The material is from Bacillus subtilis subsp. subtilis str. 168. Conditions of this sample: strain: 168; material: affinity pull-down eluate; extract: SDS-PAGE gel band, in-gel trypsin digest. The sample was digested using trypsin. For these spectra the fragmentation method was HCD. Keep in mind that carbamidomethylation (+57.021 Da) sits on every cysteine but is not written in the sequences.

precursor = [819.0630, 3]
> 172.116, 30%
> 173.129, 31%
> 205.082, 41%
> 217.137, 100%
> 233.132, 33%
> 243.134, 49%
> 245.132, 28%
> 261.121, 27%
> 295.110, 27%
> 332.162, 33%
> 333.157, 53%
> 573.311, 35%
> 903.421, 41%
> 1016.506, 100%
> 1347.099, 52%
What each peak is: y2 = 205.082 | a2 = 217.137 | int LE = 243.134 | b2 = 245.132 | int FM[Oxidation] = 295.110 | b3 = 332.162 | int GQF = 333.157 | b5 = 573.311 | b8 = 903.421 | b9 = 1016.506
ID: MISLQSDQLLEATVGQFM[Oxidation]IEAD (fairly high, 90%)
Modified residues: oxidation on M18
Monoisotopic mass: 2454.1658 Da
Intensity explained: 75%
Bonds covered: 6 of 21
Taxon: Bacillus subtilis
Precursor neutral mass: 2454.167 Da
Peptide ends: one end was not made by the enzyme